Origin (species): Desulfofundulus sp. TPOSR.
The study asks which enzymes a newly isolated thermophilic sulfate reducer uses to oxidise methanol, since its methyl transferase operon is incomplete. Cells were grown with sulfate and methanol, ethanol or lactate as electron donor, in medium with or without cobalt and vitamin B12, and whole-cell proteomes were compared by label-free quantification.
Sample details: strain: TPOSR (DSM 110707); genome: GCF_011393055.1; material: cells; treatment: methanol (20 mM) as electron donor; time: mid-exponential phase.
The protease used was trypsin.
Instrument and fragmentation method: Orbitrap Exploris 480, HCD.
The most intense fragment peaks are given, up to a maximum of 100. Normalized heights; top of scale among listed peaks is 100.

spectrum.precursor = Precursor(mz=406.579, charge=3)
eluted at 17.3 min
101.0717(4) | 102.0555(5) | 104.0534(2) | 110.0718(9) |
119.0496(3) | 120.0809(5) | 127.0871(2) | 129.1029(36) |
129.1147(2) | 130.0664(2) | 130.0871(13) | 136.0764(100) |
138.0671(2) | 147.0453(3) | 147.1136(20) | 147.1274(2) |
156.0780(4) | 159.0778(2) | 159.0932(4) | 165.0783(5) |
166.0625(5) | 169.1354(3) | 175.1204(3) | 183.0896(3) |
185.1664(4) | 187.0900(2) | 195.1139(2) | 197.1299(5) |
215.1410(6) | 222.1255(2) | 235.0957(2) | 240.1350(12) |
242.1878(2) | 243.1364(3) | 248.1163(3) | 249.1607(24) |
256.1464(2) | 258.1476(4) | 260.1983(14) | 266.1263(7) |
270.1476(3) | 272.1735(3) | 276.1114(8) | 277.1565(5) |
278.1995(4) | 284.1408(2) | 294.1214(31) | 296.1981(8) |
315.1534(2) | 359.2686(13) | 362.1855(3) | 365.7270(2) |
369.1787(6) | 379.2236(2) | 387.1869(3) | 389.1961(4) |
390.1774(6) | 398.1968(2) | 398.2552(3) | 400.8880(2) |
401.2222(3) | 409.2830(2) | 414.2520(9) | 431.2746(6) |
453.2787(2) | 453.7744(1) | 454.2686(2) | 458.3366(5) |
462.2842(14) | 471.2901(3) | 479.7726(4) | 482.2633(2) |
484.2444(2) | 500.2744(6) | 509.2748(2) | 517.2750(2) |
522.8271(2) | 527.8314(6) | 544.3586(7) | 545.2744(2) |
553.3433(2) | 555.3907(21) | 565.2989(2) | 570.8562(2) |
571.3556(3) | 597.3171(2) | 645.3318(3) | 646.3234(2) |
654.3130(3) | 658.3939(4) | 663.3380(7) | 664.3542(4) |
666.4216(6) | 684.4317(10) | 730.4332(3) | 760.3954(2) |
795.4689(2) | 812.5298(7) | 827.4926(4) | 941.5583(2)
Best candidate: YLEKEPVVLK
Estimated probability: 0.99
Modified residues: none
Calculated mass: 1216.7067 Da
Intensity explained: 63%
Backbone bonds with an ion: 9 of 9
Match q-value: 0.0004
From protein: Pyruvate kinase (SAMN02745219_02798, A0A1M6K6L6)
Order taken from the database: none
Ion assignments: 147.1136: y1; 260.1983: y2; 359.2686: y3; 458.3366: y4; 555.3907: y5; 278.1995: y5 2+; 684.4317: y6; 812.5298: y7; 471.2901: y8 2+; 527.8314: y9 2+; 277.1565: b2; 663.3380: b5; 760.3954: b6; 479.7726: b8 2+; 129.1029: y1-H2O; 130.0871: y1-NH3; 242.1878: y2-H2O; 666.4216: y6-H2O; 398.2552: y7-NH3 2+; 462.2842: y8-H2O 2+; 517.2750: b4-NH3; 645.3318: b5-H2O; 249.1607: a2; 169.1354: int PV-CO; 197.1299: int PV; 215.1410: int LE-CO; 240.1350: int EK-H2O; 243.1364: int LE; 258.1476: int EK; 296.1981: int PVV; 369.1787: int EKE-H2O; 387.1869: int EKE; 409.2830: int PVVL; 454.2686: int KEPV; 484.2444: int EKEP; 500.2744: int LEKE; 102.0555: immonium E; 136.0764: immonium Y